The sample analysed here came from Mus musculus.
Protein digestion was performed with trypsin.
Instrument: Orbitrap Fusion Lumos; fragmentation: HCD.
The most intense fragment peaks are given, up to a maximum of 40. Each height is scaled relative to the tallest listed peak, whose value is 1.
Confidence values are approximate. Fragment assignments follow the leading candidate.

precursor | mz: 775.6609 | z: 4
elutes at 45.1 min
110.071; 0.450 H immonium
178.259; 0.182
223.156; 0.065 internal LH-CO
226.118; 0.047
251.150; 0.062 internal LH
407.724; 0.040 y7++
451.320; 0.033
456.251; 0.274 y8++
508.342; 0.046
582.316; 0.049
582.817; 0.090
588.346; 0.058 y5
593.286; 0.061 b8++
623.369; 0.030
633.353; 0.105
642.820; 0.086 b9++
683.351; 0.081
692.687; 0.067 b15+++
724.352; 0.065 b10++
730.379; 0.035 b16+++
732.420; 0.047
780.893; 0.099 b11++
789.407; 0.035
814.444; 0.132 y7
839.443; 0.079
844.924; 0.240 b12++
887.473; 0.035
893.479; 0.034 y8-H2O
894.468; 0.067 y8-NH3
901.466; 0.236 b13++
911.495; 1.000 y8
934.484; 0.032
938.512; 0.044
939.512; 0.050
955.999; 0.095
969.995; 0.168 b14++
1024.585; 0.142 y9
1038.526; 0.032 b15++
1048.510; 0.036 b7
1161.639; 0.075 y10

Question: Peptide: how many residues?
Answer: Peptide length = 24 residues.

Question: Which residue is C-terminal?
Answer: That is arginine (R).

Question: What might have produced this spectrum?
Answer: GC[Carbamidomethyl]GPEK[TMTpro]DHVYLQLHHLPPEQLATR
Confidence: 0.99

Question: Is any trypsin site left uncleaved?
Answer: Yes; the enzyme missed 1, after K6.